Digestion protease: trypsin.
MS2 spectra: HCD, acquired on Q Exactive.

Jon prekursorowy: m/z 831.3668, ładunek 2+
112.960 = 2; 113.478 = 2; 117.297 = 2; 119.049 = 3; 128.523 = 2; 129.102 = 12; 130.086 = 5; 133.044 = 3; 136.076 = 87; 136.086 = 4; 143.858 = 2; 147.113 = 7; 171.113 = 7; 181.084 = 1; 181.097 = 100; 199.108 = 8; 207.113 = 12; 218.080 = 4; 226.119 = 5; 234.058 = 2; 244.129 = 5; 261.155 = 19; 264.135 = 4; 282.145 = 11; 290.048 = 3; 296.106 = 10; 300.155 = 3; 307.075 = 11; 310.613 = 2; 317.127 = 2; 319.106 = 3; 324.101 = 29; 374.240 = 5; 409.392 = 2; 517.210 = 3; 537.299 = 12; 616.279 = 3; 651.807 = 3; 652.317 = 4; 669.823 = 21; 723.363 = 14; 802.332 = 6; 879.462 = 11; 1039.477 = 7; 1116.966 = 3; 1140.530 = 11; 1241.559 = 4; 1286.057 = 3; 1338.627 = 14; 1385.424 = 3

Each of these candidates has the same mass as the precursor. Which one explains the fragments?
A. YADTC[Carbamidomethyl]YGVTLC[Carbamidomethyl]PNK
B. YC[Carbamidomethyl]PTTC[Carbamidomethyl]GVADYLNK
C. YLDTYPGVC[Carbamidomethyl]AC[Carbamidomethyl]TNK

B, sequence YC[Carbamidomethyl]PTTC[Carbamidomethyl]GVADYLNK. Per candidate, the matched b and y ions number 2 for A, 13 for B and 2 for C.

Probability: 99%
Labelled peaks: 147.113 -> y1, 261.155 -> y2, 374.240 -> y3, 537.299 -> y4, 652.317 -> y5, 723.363 -> y6, 879.462 -> y8, 1039.477 -> y9, 1140.530 -> y10, 1241.559 -> y11, 1338.627 -> y12, 669.823 -> y12 2+, 324.101 -> b2, 129.102 -> y1-H2O, 130.086 -> y1-NH3, 244.129 -> y2-NH3, 296.106 -> a2, 171.113 -> internal-VA, 181.097 -> internal-PT-H2O, 199.108 -> internal-PT, 282.145 -> internal-PTT-H2O, 300.155 -> internal-PTT, 317.127 -> internal-C[Carbamidomethyl]GV, 319.106 -> internal-TC[Carbamidomethyl]G, 133.044 -> C(cam) immonium, 136.076 -> Y immonium